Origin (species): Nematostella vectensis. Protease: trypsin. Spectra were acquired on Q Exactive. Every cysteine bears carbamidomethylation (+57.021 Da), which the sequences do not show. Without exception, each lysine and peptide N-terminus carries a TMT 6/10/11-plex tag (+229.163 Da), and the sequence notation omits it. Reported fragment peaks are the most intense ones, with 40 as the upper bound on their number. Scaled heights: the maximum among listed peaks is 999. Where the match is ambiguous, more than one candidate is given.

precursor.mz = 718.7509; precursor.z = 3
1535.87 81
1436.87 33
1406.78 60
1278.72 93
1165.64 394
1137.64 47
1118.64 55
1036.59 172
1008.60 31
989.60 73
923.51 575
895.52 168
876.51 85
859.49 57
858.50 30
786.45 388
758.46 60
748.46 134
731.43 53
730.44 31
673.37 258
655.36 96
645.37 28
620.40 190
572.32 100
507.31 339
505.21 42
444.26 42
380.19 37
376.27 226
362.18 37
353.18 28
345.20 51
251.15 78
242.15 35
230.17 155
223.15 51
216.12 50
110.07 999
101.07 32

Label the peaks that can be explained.
376.27 y1 +K
507.31 y2 +M
620.40 y3 +I
748.46 y4 +Q
876.51 y5 +Q
989.60 y6 +L
1118.64 y7 +E
345.20 b1 +D
444.26 b2 +V
572.32 b3 +Q
673.37 b4 +T
786.45 b5 +L
923.51 b6 +H
1036.59 b7 +L
1165.64 b8 +E
1278.72 b9 +L
1406.78 b10 +Q
730.44 y4-H2O
731.43 y4-NH3
859.49 y5-NH3
655.36 b4-H2O
645.37 a4
758.46 a5
895.52 a6
1008.60 a7
1137.64 a8
223.15 internal LH-CO
242.15 internal LQ
251.15 internal LH
362.18 internal HLE-H2O
380.19 internal HLE
101.07 immonium Q
110.07 immonium H
230.17 tag ion

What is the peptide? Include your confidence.
DVQTLHLELQQIMK
ID confidence: 99%

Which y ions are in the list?
y1, y2, y3, y4, y5, y6 and y7.

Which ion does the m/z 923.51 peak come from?
You are looking at b6 at m/z 923.51, which corresponds to the first 6 residues (DVQTLH), charge 1+.